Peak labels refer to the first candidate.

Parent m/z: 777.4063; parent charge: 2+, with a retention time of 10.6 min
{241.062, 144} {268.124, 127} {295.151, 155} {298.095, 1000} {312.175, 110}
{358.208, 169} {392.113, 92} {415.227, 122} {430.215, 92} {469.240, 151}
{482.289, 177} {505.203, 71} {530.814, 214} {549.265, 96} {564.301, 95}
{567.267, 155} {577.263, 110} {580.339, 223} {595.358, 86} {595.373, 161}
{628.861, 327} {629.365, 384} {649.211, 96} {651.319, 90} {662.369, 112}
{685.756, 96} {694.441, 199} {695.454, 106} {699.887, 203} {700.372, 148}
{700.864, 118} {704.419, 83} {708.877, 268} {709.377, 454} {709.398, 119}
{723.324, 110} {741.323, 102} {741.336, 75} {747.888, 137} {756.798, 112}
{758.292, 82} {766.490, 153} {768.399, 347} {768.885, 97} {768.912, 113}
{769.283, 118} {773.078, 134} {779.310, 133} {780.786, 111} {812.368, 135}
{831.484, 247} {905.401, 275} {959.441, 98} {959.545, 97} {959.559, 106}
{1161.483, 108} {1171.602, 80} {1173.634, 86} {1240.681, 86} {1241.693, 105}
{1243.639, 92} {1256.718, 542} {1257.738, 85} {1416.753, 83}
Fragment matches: {"y2 +HR": 312.175, "y4 +VA": 482.289, "y5 +L": 595.373, "y6 +V": 694.441, "y7 +H": 831.484, "y8 +Q": 959.559, "y10²⁺ +TV": 580.339, "y11 +P": 1256.718, "y11²⁺": 628.861, "y12 +C(cam)": 1416.753, "y12²⁺": 708.877, "b2 +HC(cam)": 298.095, "b6": 723.324, "b8 +HV": 959.441, "b10 +LV": 1171.602, "y2-NH3": 295.151, "y12-H2O²⁺": 699.887, "y12-NH3²⁺": 700.372, "b5-H2O": 577.263, "precursor-H2O²⁺": 768.399, "precursor-NH3²⁺": 768.885, "y11²⁺ iso1": 629.365, "y12²⁺ iso1": 709.377}
Assignment: HC(cam)PTVQHVLVAHR, 99%
PTMs: carbamidomethylation on C2
Mass error: -4.1 ppm
Share of listed intensity explained: 54%
Cleavages seen: 10 of 12
Protein match: Acetyl-coenzyme A synthetase 2-like, mitochondrial (ACSS1, Q9NUB1)
Location: 241-253
Residues the ladder does not order: T4-V5, H12-R13

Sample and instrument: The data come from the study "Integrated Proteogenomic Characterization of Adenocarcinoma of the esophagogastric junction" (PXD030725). Organism(s): Homo sapiens. Sample details: material: esophagogastric junction tissue. The digest was prepared with trypsin. MS instrument: autoflex.